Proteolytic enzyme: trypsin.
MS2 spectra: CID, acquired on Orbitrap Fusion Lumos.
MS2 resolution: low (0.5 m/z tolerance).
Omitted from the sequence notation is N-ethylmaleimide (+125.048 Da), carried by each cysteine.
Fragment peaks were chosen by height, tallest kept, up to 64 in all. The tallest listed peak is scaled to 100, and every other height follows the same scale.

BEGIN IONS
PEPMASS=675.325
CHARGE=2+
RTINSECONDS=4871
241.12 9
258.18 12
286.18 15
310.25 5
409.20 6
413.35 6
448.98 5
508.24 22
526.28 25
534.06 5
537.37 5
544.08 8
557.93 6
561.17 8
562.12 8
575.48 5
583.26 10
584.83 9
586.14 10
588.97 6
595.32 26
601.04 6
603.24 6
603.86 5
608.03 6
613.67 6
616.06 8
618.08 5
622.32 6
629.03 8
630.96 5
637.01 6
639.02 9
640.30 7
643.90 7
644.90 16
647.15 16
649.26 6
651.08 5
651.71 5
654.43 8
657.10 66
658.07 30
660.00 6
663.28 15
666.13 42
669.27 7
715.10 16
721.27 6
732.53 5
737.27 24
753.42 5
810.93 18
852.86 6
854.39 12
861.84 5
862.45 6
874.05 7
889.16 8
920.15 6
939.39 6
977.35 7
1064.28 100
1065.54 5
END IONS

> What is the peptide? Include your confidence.
WVSDFEYLYK
Match probability: 0.99

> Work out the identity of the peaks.
258.18 → a2
286.18 → b2
586.14 → y4
666.13 → parent-H2O^2
715.10 → y5
977.35 → y7
1064.28 → y8

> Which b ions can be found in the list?
b2.

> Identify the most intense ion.
m/z 1064.28 is y8: the last 8 residues (SDFEYLYK), charge 1+.

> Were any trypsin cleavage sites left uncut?
Missed sites: 0.

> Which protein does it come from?
Dipeptidyl peptidase 4 (Dpp4, P28843), residues 60 to 69.